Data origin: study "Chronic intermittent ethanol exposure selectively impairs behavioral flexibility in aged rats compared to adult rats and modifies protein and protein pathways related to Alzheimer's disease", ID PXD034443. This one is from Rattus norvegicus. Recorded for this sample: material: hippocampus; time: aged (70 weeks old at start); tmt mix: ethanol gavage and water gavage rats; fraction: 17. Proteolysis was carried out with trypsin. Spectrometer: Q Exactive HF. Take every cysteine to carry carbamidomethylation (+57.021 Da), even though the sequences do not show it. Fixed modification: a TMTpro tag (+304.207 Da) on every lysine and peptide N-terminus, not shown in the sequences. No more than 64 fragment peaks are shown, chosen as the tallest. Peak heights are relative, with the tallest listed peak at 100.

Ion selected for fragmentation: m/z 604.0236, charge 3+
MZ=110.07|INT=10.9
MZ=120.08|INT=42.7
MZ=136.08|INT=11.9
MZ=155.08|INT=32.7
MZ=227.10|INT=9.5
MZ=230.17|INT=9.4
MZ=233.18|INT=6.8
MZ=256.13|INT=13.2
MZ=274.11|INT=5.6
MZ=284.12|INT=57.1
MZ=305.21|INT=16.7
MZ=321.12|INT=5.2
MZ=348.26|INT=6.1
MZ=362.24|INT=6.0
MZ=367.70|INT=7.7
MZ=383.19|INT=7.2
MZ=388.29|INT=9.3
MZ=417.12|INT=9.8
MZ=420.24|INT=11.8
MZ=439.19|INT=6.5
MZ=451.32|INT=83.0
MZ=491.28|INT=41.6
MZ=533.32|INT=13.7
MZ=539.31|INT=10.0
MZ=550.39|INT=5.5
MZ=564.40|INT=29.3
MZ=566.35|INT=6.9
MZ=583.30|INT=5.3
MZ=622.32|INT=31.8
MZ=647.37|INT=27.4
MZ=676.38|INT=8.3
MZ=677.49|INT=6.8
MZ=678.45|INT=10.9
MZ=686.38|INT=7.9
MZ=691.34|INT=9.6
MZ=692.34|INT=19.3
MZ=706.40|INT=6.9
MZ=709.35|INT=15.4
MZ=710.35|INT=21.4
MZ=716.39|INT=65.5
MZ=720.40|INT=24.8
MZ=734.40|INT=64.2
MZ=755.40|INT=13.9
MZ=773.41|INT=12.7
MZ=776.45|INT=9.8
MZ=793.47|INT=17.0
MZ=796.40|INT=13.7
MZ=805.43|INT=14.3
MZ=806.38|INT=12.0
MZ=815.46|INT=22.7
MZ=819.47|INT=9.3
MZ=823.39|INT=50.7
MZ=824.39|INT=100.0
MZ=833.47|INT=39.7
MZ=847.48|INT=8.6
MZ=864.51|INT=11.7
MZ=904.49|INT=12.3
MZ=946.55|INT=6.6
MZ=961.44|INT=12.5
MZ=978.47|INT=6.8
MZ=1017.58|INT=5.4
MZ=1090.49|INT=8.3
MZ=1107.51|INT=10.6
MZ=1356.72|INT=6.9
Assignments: {"y(1)": 451.32, "y(2)": 564.40, "y(3)": 678.45, "y(4)": 793.47, "y(5)": 864.51, "b(1)": 420.24, "b(2)": 533.32, "b(3)": 647.37, "b(4)": 734.40, "b(5)": 833.47, "b(6)": 946.55, "b(7)": 1017.58, "y(4)-NH3": 776.45, "y(5)-NH3": 847.48, "b(4)-H2O": 716.39, "b(5)-H2O": 815.46, "a(4)": 706.40, "tag ion": 305.21}
Best match: DLNSVLADNLK [0.99]
Elemental formula: C67[13C]14H138N16[15N]4O25 | Monoisotopic mass: 1809.0493 Da | Mass error: -0.2 ppm | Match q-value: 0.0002